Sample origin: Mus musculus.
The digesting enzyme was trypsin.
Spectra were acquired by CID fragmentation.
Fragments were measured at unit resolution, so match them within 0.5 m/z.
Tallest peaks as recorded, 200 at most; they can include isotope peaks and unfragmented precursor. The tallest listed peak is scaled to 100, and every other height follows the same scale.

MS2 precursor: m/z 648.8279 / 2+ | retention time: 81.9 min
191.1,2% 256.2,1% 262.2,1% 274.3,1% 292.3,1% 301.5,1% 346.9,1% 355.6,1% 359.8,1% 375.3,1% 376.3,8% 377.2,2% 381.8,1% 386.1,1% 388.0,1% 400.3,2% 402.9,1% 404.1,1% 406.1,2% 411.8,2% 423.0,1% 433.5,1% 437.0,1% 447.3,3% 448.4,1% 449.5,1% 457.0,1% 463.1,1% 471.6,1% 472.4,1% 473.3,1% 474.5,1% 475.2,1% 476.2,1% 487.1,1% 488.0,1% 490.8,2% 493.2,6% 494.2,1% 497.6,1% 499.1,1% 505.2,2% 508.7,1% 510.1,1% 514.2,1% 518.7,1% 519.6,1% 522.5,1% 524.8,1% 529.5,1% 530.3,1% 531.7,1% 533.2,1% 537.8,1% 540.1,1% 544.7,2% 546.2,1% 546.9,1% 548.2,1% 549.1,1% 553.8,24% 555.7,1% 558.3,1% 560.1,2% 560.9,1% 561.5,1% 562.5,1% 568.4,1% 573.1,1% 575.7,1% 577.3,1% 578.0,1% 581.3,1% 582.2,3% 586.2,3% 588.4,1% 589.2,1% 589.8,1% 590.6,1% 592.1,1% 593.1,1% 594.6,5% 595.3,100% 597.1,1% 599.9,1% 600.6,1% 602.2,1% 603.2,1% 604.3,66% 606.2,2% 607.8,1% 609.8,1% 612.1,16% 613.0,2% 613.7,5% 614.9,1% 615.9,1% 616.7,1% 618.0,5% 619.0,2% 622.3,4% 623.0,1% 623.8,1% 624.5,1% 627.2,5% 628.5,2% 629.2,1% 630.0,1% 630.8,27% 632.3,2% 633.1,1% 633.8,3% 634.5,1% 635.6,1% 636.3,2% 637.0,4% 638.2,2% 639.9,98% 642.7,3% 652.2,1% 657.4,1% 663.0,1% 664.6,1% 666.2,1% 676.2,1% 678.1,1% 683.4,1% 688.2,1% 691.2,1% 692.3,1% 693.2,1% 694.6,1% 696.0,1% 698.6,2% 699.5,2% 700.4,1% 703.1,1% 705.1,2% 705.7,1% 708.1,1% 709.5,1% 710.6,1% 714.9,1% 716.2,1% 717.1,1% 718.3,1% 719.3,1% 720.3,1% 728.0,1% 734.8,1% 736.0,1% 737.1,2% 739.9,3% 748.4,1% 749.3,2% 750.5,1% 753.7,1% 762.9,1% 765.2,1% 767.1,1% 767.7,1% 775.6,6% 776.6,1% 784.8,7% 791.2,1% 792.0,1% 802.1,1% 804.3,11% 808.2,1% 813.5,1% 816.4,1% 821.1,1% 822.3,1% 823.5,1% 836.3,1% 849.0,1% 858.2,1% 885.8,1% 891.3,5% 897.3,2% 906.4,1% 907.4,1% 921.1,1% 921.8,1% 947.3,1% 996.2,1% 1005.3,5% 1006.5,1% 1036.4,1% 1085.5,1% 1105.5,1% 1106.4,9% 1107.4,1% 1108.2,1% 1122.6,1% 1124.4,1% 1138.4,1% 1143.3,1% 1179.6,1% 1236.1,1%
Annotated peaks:
ion	m/z
y4	406.1
y5	493.2
y6	606.2
b2	400.3
b5	804.3
b6	891.3
b7	1005.3
b8	1106.4
precursor-H2O²⁺	639.9
y5 M+1	494.2
b7 M+1	1006.5
b8 M+1	1107.4
Top candidate: [TMT6plex]-AVC[Carbamidomethyl]MLSNTTA
Confidence in the match: probable, 95%
Monoisotopic mass: 1295.6416 Da; Mass error: -0.3 ppm; Intensity explained: 25%; Measured neutral mass: 1295.641 Da